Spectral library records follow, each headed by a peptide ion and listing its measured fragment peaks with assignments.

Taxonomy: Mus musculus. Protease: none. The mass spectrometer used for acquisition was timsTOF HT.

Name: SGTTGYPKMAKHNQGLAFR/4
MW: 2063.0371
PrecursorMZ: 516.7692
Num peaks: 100
281.129 16
309.153 21
350.178 18
385.699 17
389.163 18
392.191 17
395.233 19
395.707 20
411.868 22
420.261 19
428.236 17 internal PKMA
429.230 33
435.241 15
452.557 14
463.242 15 y8-NH3++
466.565 19
467.605 18
468.259 15
470.641 17
471.251 14
471.724 16
471.748 16 y8++
472.250 40
472.259 29
486.503 24
491.013 32
493.798 17
499.941 36 y13+++
499.949 19
500.267 24
507.763 17
508.269 19
512.517 25 precursor-NH3++++
521.492 15
535.799 22 y9++
547.776 20
548.295 15
551.356 14
554.304 18 y14+++
558.283 16
558.318 15
558.786 16
563.335 33 y5
565.276 23
571.316 17 y10++
571.821 26
573.312 14 y15+++
573.637 17
573.645 17 y15+++ 13C
586.803 19
589.299 20
601.314 16
601.651 31
606.989 18 y16+++
607.322 58
607.655 100
610.650 25
611.293 17
619.815 16
622.661 17
622.793 15
628.821 15
635.012 22
635.317 15
636.838 31 y11++
640.669 19 y17+++
640.676 41
641.003 40 y17+++ 13C
647.993 14
653.665 36
654.333 14
654.868 15
659.676 46 y18+++
663.334 25
667.844 24
686.846 16
691.383 14 y6
692.370 25 y12-NH3++
701.381 30
701.926 15
705.360 14
710.359 16
711.340 14
716.389 17
736.892 16
740.896 26 y13-NH3++
741.889 16
749.405 37 y13++
749.417 26
749.911 68
805.433 17 y7
806.440 18
859.459 26 y15++
891.436 14
910.222 14
911.981 14
936.485 16
942.502 28 y8
1070.583 16 y9
1116.576 18
Assignment confidence: 99%

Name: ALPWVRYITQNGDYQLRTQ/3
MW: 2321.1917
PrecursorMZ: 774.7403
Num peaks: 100
256.192 2
394.739 2
404.234 2
409.740 4
463.871 2
481.742 4 y8-H2O++
490.744 2 y8++
492.941 2
508.785 3
513.782 4
517.319 6 y4
522.790 9
531.661 3
538.766 2 y9-H2O++
546.178 2
547.764 3 y9++
559.632 2
579.807 4
580.315 5
581.782 3
594.278 2
603.794 2
605.836 2 b10-H2O++
608.321 2
608.819 9
611.791 2 y10++
615.831 3
619.013 2
627.786 3
635.039 2
645.370 11 y5
650.003 2
653.327 2
655.375 5
660.676 3
662.324 3 y11++
662.811 4
662.824 3 y11++ 13C
662.834 2
666.345 3
671.873 3 b11++
693.645 2
704.407 2
707.694 14
709.046 3
713.368 100 y17+++
713.673 6
713.685 3
713.721 6
714.359 4
716.405 3
718.211 2
727.722 2
730.384 3
735.397 3
750.653 2
751.736 3
757.893 2 b13++
758.387 2
763.393 3
765.773 3
769.400 11
770.632 3
777.184 3
795.891 2
803.463 3
808.432 11 y6
809.777 2
822.443 4
824.773 3
834.984 2
841.406 2
856.385 3
869.432 2 y14-H2O++
882.849 3
889.956 2
895.936 2
904.473 3
907.636 2
918.280 2
923.464 2 y7
927.980 3 y15++
927.991 4
929.953 2
941.358 2
951.002 2 b16-H2O++
961.002 3
976.890 2
980.472 8 y8
981.488 3
996.502 2
1001.588 2
1021.519 4
1060.544 4 y17-H2O++
1069.547 31 y17++
1070.536 12
1073.345 3
1094.525 2 y9
1158.599 3
1214.067 2
Assignment confidence: 99%

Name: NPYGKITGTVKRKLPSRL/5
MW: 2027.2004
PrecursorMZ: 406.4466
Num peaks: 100
243.118 11
271.112 23
285.156 9
314.125 6
318.148 15 internal PYG
341.113 19
356.125 6
359.206 8
370.142 6
375.234 31 y3
377.248 6
384.244 6
387.923 7
391.239 5
394.600 6
395.513 7
396.007 7
396.431 7
397.928 6
400.280 7
412.935 9
414.524 10
415.165 7 b4-NH3
418.945 11 y11+++
424.780 5
428.793 5
429.180 5
435.281 11
435.289 6 y7++
437.949 8
442.795 10
445.276 7
446.529 6
447.277 6
447.287 12
452.623 44 y12+++
455.261 6 y4-NH3
469.651 7
472.289 70 y4
476.326 6
478.320 7
485.335 6
490.318 14 y13+++
492.828 10
498.843 6
499.338 17 y8++
511.828 5
512.367 6 internal VKRK
515.655 5
526.232 6
526.864 6
527.342 13
540.359 11 y9-NH3++
548.359 7
548.875 27 y9++
549.367 13
552.361 8
554.355 6
562.362 13
562.679 8
563.316 5
571.365 26
577.385 9
579.276 5
585.377 8 y5
594.371 6
597.401 6
599.398 39 y10++
600.383 7
606.381 6 y16+++
606.705 8
612.881 12
612.895 6
618.901 13 y11-H2O++
619.388 19 y11-NH3++
621.896 10
622.389 15
625.895 5
627.905 97 y11++
629.397 5
647.399 7
660.928 6
661.913 5
669.427 14 y12-H2O++
669.918 32 y12-NH3++
675.914 8
678.430 100 y12++
679.445 10
683.909 6
684.427 6
685.374 7
713.471 23 y6
717.952 7
726.967 7
734.975 49 y13++
739.439 6
771.495 6
783.529 7
807.528 5
827.525 14 y15++
Assignment confidence: 99%

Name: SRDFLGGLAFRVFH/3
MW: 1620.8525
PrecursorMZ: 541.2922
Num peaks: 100
297.169 8
301.130 9
353.190 8
353.197 9 y5++
365.531 19
389.727 14
401.044 10
432.734 7
436.213 9
452.929 8
469.735 16
473.773 14 y8++
475.270 7
485.595 9
486.303 7
488.297 7 internal LAFR
490.277 13
490.947 10
502.273 10 y9++
506.235 21 b4
506.249 17
507.246 13
507.292 8
508.518 14
512.280 11 y13+++
516.118 9
519.946 9
526.260 10
527.629 10
533.069 20
535.955 9
552.291 10
553.311 9
558.318 11 y4
568.328 8
573.545 8
574.341 7
583.359 9
585.793 14
586.075 15
596.831 21
599.647 9
601.819 15 b11-H2O++
602.063 21
602.078 10
608.372 7
610.838 26 b11++
611.359 10
618.574 15
620.269 8
632.331 9
633.661 13
639.352 7
646.355 16
646.372 26
653.005 9
660.357 10
660.369 7 b12++
660.871 48
661.360 11
677.373 10
678.018 18
694.853 10
699.020 9
705.365 9
705.384 20 y5
711.916 14
715.042 10
719.898 15
719.912 24
720.403 27
733.363 100 b7
733.900 26 b13++
734.405 27 b13++ 13C
748.420 8
776.394 13
776.417 56 y6
776.428 14
776.438 9
781.089 12
795.752 8
796.430 17
801.502 7
801.746 16
818.453 13 a8
829.505 12
846.453 10 b8
851.467 10
854.450 8
865.457 8
889.496 18
889.512 9 y7
904.965 8
938.979 9
946.541 9 y8
957.473 8
958.514 7
1003.545 8 y9
1022.586 8
1023.535 8
Assignment confidence: 99%